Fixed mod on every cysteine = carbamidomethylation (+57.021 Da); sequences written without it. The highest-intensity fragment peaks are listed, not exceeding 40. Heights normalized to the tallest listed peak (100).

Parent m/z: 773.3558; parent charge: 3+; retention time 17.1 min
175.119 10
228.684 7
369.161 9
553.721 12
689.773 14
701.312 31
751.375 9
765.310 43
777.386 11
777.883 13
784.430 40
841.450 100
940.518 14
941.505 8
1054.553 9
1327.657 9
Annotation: 175.119: y1, 784.430: y7, 841.450: y8, 940.518: y9, 1054.553: y10, 1327.657: y13, 777.386: y15^2+, 765.310: b7, 553.721: b10^2+, 689.773: b13^2+, 701.312: b7-CH4SO, 777.883: y15^2+ isotope
Call: HM[+15.9949]TGHGQPEN[+0.9840]GTNVGPAQIAER
Assignment confidence: favoured, 65%
Lower-ranked matches: HMTGH[+15.9949]GQPEN[+0.9840]GTNVGPAQIAER, outside chance, 10%; H[+15.9949]MTGHGQPEN[+0.9840]GTNVGPAQIAER, outside chance, 10%
Species: Caulobacter vibrioides
Neutral mass: 2317.046 Da

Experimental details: In terms of species, the sample is from Caulobacter vibrioides. Conditions of this sample: strain: NA1000 derivative; material: cells; extract: anti-FLAG co-immunoprecipitation after formaldehyde crosslinking. Cleavage enzyme: trypsin. Fragmentation was carried out by HCD, with Q Exactive Plus as the instrument.